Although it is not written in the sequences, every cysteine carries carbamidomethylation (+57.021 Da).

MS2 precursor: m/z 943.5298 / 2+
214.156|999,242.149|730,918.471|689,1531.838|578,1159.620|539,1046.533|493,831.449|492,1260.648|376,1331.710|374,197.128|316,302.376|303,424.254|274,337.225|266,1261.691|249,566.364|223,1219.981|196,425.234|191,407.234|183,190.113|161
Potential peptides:
1. QIISLATIQSPLGNQFR - confident
Modified residues: none; Molecular formula: C84H140N24O25; Error: +1.5 ppm; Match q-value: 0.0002
Annotation: 214.16 -> a2, 242.15 -> b2, 918.47 -> y8, 1531.84 -> y14, 1159.62 -> y10, 1046.53 -> y9, 831.45 -> y7, 1260.65 -> y11, 1331.71 -> y12, 424.25 -> b4-H2O, 337.23 -> b3-H2O, 425.23 -> b4-NH3

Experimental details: Protease for the digest: trypsin. Acquired on Orbitrap Fusion. Peaks come from MaxQuant's processed lists, in which most multiply charged fragments are given as 1+.